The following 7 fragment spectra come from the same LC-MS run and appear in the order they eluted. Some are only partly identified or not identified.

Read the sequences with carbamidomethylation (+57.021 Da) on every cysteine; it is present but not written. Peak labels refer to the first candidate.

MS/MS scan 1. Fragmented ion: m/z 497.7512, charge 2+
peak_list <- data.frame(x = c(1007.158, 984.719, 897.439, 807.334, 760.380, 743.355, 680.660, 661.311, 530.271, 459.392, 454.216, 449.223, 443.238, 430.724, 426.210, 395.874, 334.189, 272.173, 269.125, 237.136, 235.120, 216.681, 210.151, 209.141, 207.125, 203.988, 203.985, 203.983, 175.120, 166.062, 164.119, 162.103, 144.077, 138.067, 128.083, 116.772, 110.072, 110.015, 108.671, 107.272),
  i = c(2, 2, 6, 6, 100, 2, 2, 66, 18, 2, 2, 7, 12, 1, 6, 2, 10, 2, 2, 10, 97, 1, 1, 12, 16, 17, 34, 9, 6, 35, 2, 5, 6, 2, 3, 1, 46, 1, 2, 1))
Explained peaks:
  760.380 y7
  235.120 b2
  661.311 y6
  110.072 Imm-H
  530.271 y5
  207.125 a2
  443.238 y4
  209.141 internal-HV-CO
  237.136 internal-HV
  334.189 b3
  449.223 y8²⁺
  426.210 y4-NH3
  897.439 y8
  175.120 y1
  743.355 y7-NH3
  269.125 internal-PGN
First choice: PHVMSPGNR (99%)

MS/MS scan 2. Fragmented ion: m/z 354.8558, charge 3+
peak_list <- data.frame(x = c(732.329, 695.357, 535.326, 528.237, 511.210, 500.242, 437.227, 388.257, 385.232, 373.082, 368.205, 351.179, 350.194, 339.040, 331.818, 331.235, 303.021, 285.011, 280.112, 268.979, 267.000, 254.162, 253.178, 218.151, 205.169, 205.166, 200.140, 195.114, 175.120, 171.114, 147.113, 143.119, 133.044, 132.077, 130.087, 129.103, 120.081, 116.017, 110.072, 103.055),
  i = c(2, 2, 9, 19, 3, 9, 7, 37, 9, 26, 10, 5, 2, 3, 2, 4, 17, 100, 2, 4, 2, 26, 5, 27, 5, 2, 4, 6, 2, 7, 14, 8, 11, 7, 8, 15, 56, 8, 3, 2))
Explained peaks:
  120.081 Imm-F
  388.257 y4
  218.151 y2
  254.162 b2
  528.237 b4
  129.103 y1-H2O
  147.113 y1
  133.044 Imm-C(cam)
  368.205 b3
  535.326 y5
  500.242 a4
  130.087 y1-NH3
  143.119 internal-GI-CO
  171.114 internal-GI
  351.179 b3-NH3
  200.140 y2-H2O
  331.235 y3
  511.210 b4-NH3
  732.329 b6
  350.194 b3-H2O
  695.357 y6
First choice: RPNCFGIAK (90%)

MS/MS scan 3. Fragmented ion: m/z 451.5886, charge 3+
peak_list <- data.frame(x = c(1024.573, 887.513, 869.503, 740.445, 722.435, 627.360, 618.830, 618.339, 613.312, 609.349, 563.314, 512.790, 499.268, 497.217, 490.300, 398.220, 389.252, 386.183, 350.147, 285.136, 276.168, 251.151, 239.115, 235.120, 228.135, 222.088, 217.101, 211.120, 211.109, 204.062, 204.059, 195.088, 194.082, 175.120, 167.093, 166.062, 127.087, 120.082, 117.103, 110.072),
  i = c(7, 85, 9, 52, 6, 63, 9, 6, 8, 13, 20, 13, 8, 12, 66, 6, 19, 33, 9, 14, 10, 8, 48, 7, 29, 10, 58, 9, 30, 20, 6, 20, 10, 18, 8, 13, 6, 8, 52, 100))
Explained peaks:
  110.072 Imm-H
  887.513 y7
  490.300 y4
  627.360 y5
  740.445 y6
  239.115 internal-TH
  386.183 internal-THF
  211.109 b2-NH3
  228.135 b2
  563.314 y9²⁺
  389.252 y3
  175.120 y1
  285.136 internal-HF
  512.790 y8²⁺
  609.349 y5-H2O
  276.168 y2
  211.120 internal-TH-CO
  618.830 y10-NH3²⁺
  869.503 y7-H2O
  120.082 Imm-F
  499.268 internal-THFI
  613.312 b5
  251.151 internal-IH
  1024.573 y8
  398.220 internal-HFI
  722.435 y6-H2O
  618.339 y10-H2O²⁺
First choice: VQTHFIHTLTR (99%)

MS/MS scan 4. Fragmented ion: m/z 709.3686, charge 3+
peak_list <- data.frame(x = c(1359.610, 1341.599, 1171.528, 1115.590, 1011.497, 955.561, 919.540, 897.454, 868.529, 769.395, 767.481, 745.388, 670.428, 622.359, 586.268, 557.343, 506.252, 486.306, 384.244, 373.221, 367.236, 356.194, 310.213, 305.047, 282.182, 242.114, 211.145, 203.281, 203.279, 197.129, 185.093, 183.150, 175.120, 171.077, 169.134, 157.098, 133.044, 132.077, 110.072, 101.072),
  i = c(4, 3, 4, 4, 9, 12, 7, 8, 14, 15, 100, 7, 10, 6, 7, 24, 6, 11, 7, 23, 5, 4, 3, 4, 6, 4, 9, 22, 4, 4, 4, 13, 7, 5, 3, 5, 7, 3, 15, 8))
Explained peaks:
  767.481 y7
  557.343 y5
  373.221 y3
  769.395 b8
  868.529 y8
  183.150 internal-PL-CO
  955.561 y9
  486.306 y4
  670.428 y6
  1011.497 b10
  211.145 internal-PL
  101.072 Imm-Q
  897.454 b9
  133.044 Imm-C(cam)
  384.244 y7²⁺
  175.120 y1
  622.359 b7
  282.182 internal-PLA
  367.236 b4
  157.098 internal-PS-CO
  356.194 y3-NH3
  1171.528 b11
  197.129 b2
  1359.610 b13
  242.114 internal-GPS
  1115.590 y10
  185.093 internal-PS
  169.134 a2
  310.213 b3
  1341.599 b13-H2O
First choice: VPLGPSAM(ox)QNCSTPLALPTR (98%)

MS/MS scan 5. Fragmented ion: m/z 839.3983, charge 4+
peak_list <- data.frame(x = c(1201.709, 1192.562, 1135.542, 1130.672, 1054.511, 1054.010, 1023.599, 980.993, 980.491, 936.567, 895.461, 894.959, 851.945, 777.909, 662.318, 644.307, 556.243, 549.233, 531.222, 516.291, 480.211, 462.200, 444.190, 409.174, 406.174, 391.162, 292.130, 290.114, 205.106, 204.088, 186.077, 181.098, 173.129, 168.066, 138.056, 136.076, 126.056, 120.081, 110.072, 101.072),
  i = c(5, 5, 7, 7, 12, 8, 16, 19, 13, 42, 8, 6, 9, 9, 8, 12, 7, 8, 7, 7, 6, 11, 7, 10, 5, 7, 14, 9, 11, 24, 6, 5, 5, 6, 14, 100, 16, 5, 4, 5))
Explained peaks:
  136.076 Imm-Y
  936.567 y8
  980.993 y18²⁺ M+1
  1023.599 y9
  292.130 internal-YQ
  980.491 y18²⁺
  1054.511 y19²⁺ M+1
  462.200 b5-H2O
  409.174 b4
  290.114 b3-H2O
  777.909 y14²⁺
  895.461 y16²⁺ M+1
  1054.010 y19²⁺
  662.318 b7-H2O
  549.233 b6-H2O
  1135.542 y20²⁺
  516.291 y4
  391.162 b4-H2O
  894.959 y16²⁺
  480.211 b5
  120.081 Imm-F
  1192.562 y21²⁺
  101.072 Imm-Q
  406.174 internal-YQN
  110.072 Imm-H
First choice: GSYTASIYQNYM(ox)GNSFSGYSHSPPLLQVNR (90%)

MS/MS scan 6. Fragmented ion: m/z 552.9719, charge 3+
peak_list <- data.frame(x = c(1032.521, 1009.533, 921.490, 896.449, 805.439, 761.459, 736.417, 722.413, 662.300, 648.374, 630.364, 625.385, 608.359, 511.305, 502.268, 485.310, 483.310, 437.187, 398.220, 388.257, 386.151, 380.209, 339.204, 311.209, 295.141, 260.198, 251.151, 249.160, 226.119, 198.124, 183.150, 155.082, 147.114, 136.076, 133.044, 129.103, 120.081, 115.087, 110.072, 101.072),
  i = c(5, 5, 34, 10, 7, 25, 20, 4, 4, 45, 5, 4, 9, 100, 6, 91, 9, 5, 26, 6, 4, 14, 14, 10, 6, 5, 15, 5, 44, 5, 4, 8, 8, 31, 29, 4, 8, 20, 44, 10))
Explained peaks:
  511.305 b4
  485.310 y5
  648.374 y6
  110.072 Imm-H
  226.119 internal-PQ
  921.490 y8
  136.076 Imm-Y
  133.044 Imm-C(cam)
  398.220 b3
  761.459 y7
  736.417 b6
  251.151 b2
  339.204 internal-LPQ
  380.209 b3-H2O
  896.449 b7
  101.072 Imm-Q
  608.359 b5
  483.310 a4
  120.081 Imm-F
  147.114 y1
  155.082 internal-PG
  388.257 y4
  1009.533 b8
  198.124 internal-PQ-CO
  1032.521 y9-NH3
  260.198 y2
  437.187 internal-CLY
  386.151 internal-PQC
  129.103 y1-H2O
  662.300 internal-PQCLY
First choice: HLFLPQCLYPGAIK (99%)

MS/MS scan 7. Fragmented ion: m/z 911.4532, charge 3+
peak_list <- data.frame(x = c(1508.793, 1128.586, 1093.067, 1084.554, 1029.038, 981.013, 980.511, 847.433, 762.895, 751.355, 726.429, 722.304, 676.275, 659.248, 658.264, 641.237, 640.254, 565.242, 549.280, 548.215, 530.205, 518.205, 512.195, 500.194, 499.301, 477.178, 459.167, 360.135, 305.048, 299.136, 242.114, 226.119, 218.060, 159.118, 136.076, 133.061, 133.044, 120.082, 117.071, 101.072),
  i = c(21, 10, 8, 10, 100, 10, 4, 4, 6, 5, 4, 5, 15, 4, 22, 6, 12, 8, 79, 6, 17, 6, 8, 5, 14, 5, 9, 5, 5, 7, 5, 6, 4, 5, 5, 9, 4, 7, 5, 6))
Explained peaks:
  1029.038 y19²⁺
  549.280 y5
  658.264 b7-H2O
  530.205 b6-H2O
  676.275 b7
  1084.554 y20-NH3²⁺
  1128.586 y21²⁺
  981.013 y18²⁺ M+1
  459.167 b5-H2O
  1093.067 y20²⁺
  120.082 Imm-F
  299.136 b4-H2O
  548.215 b6
  226.119 internal-QP
  101.072 Imm-Q
  360.135 internal-CAQ
  242.114 b3-H2O
  136.076 Imm-Y
  477.178 b5
  980.511 y18²⁺
  133.044 Imm-C(cam)
  218.060 internal-GC
  659.248 b7-NH3
First choice: GTTGCAQPPAVSFLPRPFPSDPYGGR (60%)

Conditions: The sample analysed here came from Homo sapiens. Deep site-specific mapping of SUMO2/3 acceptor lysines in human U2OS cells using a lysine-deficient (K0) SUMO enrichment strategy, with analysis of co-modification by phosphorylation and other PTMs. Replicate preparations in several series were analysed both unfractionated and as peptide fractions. The sample: strain: U2OS; material: cells; method: Q Exactive HF; fraction: F4. The protein sample was treated with trypsin for digestion. Ions fragmented via HCD.